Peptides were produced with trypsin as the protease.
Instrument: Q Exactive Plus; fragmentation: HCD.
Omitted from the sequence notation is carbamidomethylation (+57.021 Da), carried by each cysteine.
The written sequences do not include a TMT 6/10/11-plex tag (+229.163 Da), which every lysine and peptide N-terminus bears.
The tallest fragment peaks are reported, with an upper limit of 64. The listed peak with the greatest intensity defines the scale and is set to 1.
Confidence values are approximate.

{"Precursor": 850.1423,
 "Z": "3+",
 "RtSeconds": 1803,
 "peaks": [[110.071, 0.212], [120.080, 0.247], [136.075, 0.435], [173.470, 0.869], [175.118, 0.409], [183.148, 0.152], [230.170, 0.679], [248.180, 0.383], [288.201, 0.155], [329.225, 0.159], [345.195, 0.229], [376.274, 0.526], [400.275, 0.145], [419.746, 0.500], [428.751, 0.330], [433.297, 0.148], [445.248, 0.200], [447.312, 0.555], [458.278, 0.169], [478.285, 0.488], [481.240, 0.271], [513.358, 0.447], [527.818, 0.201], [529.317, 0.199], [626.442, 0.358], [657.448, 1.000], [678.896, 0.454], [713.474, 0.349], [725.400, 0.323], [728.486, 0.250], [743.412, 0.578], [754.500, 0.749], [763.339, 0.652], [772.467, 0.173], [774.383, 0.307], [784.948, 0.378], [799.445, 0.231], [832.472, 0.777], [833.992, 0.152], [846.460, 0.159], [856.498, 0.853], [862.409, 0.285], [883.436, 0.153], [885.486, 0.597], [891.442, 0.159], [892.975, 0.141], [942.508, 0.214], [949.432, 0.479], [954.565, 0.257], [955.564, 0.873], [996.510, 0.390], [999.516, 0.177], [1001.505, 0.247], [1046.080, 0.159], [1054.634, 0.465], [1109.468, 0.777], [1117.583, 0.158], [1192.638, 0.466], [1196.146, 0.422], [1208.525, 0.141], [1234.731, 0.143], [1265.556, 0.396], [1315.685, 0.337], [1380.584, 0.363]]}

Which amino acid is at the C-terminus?
Arginine, written R.

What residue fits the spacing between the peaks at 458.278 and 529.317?
The spacing comes out at 71.039. That corresponds to alanine (A), residue mass 71.037.

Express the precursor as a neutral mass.
2547.405 Da, the result of (m/z minus 1.00728) times 3.

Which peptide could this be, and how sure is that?
- DLALQDGGKPVLIEAMTYR: 99%

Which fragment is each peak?
832.472 -> y13^2 | 230.170 -> tag ion | 885.486 -> b6 | 1192.638 -> y10 | 678.896 -> b9^2 | 136.075 -> imm. Y | 175.118 -> y1 | 996.510 -> y8 | 954.565 -> b14^2 | 345.195 -> b1 | 942.508 -> b7 | 529.317 -> b3 | 999.516 -> b8 | 458.278 -> b2 | 1046.080 -> y17^2 | 883.436 -> y7

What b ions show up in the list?
b1, b2, b3, b6, b7, b8, b9 and b14.

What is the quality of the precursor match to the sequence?
Compared with the calculated m/z (850.1452), the error amounts to -3.4 ppm.

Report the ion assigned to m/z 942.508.
m/z: 942.508 | Ion: b7 | Description: the first 7 residues (DLALQDG), charge 1+